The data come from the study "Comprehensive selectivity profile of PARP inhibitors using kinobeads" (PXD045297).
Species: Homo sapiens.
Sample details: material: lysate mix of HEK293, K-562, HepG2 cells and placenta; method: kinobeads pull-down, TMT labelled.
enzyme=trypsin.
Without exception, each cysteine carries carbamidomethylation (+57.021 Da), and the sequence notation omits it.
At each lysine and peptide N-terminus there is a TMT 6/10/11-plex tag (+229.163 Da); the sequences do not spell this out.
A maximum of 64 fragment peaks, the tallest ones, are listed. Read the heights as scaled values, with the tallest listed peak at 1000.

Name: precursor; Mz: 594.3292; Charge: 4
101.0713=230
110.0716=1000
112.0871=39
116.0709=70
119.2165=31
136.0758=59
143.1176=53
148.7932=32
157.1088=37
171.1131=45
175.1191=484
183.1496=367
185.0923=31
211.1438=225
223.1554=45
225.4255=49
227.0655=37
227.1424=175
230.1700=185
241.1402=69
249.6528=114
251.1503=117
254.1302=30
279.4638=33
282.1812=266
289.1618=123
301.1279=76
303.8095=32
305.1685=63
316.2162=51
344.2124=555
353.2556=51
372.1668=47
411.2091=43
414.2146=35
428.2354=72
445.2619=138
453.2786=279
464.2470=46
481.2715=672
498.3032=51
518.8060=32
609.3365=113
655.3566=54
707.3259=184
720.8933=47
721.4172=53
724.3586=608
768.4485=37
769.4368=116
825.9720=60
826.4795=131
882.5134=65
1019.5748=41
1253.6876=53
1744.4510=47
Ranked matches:
#1 NHQDPLAVAYHLIIDNRR 0.99
Mods: only the fixed ones; Error: +0.4 ppm; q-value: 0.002; Source protein: 5'-AMP-activated protein kinase catalytic subunit alpha-1 (PRKAA1, Q13131); Location: 326-343; Taxon: Homo sapiens; Order not fixed by the main ion series: L6-Y10, H11-D15, N16-R17
Annotated peaks:
101.0713=230 = Q immonium
110.0716=1000 = H immonium
112.0871=39 = R-NH3 immonium
116.0709=70 = ?
119.2165=31 = ?
136.0758=59 = Y immonium
143.1176=53 = AV-CO internal
148.7932=32 = ?
157.1088=37 = y1-H2O
171.1131=45 = AV internal
175.1191=484 = y1
183.1496=367 = PL-CO internal
185.0923=31 = ?
211.1438=225 = PL internal
223.1554=45 = HL-CO internal
225.4255=49 = ?
227.0655=37 = ?
227.1424=175 = ?
230.1700=185 = tag ion
241.1402=69 = b2++
249.6528=114 = ?
251.1503=117 = HL internal
254.1302=30 = ?
279.4638=33 = ?
282.1812=266 = PLA internal
289.1618=123 = ?
301.1279=76 = YH internal
303.8095=32 = ?
305.1685=63 = b3++
316.2162=51 = a1
344.2124=555 = b1
353.2556=51 = ?
372.1668=47 = AYH internal
411.2091=43 = b5++
414.2146=35 = YHL internal
428.2354=72 = y3-NH3
445.2619=138 = y3
453.2786=279 = a2
464.2470=46 = b2-NH3
481.2715=672 = b2
498.3032=51 = ?
518.8060=32 = y8++
609.3365=113 = b3
655.3566=54 = y5-H2O
707.3259=184 = b4-NH3
720.8933=47 = ?
721.4172=53 = ?
724.3586=608 = b4
768.4485=37 = y6-H2O
769.4368=116 = y6-NH3
825.9720=60 = y14++
826.4795=131 = ?
882.5134=65 = y7-NH3
1019.5748=41 = y8-NH3
1253.6876=53 = y10-NH3
1744.4510=47 = ?